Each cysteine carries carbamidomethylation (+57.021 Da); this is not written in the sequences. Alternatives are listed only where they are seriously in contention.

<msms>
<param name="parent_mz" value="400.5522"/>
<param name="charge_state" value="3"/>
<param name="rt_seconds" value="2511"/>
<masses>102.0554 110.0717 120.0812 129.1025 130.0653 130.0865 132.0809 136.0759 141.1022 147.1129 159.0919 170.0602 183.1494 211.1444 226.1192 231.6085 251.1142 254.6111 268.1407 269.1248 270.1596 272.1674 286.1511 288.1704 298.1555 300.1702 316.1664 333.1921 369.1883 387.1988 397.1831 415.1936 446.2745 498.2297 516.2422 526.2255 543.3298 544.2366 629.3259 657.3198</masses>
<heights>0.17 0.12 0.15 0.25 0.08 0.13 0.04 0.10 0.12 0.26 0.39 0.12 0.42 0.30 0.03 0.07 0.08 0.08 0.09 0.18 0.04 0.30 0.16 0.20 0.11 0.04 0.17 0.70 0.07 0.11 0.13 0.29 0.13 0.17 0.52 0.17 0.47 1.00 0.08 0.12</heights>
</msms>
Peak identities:
147.1129	y1+
333.1921	y2+
446.2745	y3+
543.3298	y4+
272.1674	y4++
286.1511	b2+
415.1936	b3+
544.2366	b4+
657.3198	b5+
129.1025	y1-H2O+
130.0865	y1-NH3+
316.1664	y2-NH3+
268.1407	b2-H2O+
269.1248	b2-NH3+
397.1831	b3-H2O+
526.2255	b4-H2O+
102.0554	a1+
387.1988	a3+
516.2422	a4+
629.3259	a5+
183.1494	internal-LP-CO
211.1444	internal-LP
300.1702	internal-IW
159.0919	immonium W
Top hit: EREELPIWK
Est. probability: 0.99
Modified residues: none; Calculated mass: 1198.6346 Da; Intensity explained: 81%; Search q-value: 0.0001; Source protein: Putative pre-mRNA-splicing factor ATP-dependent RNA helicase DHX32 (Dhx32, Q8BZS9); Neutral mass: 1198.635 Da; Stretches of unproven order: E1-R2

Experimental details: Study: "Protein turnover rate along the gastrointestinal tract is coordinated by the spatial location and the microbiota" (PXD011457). Source species: Mus musculus. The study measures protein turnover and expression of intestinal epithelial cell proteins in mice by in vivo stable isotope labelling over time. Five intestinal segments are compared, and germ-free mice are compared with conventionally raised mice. The sample: fraction: SAX fraction pH 3. Cleavage enzyme: trypsin. The experiment used HCD for fragmentation.